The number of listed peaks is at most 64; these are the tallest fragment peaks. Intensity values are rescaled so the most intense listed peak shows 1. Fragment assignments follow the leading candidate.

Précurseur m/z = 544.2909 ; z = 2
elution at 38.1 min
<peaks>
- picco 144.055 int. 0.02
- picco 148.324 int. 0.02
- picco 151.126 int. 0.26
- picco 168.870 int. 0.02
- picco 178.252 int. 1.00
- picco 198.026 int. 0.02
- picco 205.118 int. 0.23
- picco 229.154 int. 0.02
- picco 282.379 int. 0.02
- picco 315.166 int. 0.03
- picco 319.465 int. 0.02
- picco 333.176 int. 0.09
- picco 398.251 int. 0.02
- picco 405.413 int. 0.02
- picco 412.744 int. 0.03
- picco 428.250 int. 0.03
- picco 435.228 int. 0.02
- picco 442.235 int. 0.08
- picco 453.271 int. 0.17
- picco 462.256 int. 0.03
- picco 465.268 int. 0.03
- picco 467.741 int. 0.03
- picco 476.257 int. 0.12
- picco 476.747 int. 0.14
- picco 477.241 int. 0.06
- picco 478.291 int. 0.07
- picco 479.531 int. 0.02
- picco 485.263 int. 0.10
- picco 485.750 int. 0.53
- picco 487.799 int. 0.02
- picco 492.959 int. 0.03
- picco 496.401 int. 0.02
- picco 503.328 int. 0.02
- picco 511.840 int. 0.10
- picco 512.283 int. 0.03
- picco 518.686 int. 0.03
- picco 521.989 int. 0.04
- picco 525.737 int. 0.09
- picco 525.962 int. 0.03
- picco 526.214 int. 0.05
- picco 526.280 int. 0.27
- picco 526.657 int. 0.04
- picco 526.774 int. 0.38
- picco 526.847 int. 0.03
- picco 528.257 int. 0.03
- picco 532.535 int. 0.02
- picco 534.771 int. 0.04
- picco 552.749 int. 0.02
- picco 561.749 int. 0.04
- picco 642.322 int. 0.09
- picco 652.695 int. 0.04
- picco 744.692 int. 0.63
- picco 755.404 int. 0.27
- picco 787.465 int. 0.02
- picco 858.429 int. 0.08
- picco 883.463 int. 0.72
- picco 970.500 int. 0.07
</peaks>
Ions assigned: b(7) = 883.463, b(8)^2+ = 485.750, b(6) = 755.404, y(2) = 205.118, b(8)-18^2+ = 476.747, b(5) = 642.322, y(3) = 333.176, b(7)^2+ = 442.235, b(8) = 970.500, b(8)-17^2+ = 477.241, y(3)-18 = 315.166, y(4)-18 = 428.250, b(3) = 398.251
Sequences that fit:
1. RLQEDLQSV (confident, 99%)
Monoisotopic mass: 1086.5669 Da
Bond coverage: 5 of 8
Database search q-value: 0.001
Organism: Homo sapiens
Order not shown by the fragments: R1-Q3, E4-D5

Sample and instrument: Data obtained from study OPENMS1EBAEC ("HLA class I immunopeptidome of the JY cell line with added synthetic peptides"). Origin (species): Homo sapiens. No digest: the peptides were measured without adding a protease. Dissociation method: CID.